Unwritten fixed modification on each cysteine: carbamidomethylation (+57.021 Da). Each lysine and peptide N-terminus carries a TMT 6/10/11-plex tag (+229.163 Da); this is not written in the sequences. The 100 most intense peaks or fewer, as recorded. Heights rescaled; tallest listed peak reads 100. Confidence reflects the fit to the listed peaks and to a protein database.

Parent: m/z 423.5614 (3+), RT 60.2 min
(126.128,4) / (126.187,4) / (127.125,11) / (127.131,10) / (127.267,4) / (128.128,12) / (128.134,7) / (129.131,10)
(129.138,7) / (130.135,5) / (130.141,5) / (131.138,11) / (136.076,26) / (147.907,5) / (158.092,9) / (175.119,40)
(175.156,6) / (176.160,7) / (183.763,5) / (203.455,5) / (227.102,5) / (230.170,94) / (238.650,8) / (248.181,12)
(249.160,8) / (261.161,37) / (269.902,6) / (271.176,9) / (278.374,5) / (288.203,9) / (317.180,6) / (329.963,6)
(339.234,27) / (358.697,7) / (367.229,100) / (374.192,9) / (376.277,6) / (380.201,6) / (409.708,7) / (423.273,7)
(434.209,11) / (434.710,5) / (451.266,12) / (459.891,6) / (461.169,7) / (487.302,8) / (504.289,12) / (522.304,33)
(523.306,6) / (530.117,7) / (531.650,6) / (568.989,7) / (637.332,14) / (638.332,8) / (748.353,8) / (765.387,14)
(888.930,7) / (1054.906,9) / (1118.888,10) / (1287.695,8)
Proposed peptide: HHQDAYIR (confidence 99%)
Molecular formula: C53[13C]4H86N17[15N]O15; Monoisotopic mass: 1267.6625 Da; Matched intensity: 66%; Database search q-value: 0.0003; Order taken from the database: none
Marked peaks:
126.128	tag reporter
127.125	tag reporter
127.131	tag reporter
128.128	tag reporter
128.134	tag reporter
129.131	tag reporter
129.138	tag reporter
130.135	tag reporter
130.141	tag reporter
131.138	tag reporter
136.076	immonium Y
158.092	y1-NH3
175.119	y1
230.170	tag ion
271.176	y2-NH3
288.203	y2
339.234	a1
367.229	b1
374.192	b4^2+
409.708	b5^2+
451.266	y3
504.289	b2
522.304	y4
523.306	y4 isotope
637.332	y5
638.332	y5 isotope
765.387	y6

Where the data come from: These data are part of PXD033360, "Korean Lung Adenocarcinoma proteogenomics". Sample origin: Homo sapiens. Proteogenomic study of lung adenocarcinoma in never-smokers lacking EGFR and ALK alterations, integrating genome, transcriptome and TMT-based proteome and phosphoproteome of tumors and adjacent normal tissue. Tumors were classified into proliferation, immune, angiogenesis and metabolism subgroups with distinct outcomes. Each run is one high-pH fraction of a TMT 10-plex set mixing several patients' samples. Recorded for this sample: material: lung tissue; clinical group: never-smoker lung adenocarcinoma without EGFR or ALK alteration; extract: tryptic peptides, high-pH reversed-phase fraction, global proteome; fraction: 21. Enzyme used for proteolysis: trypsin. Note that the data were acquired on Q Exactive with HCD fragmentation.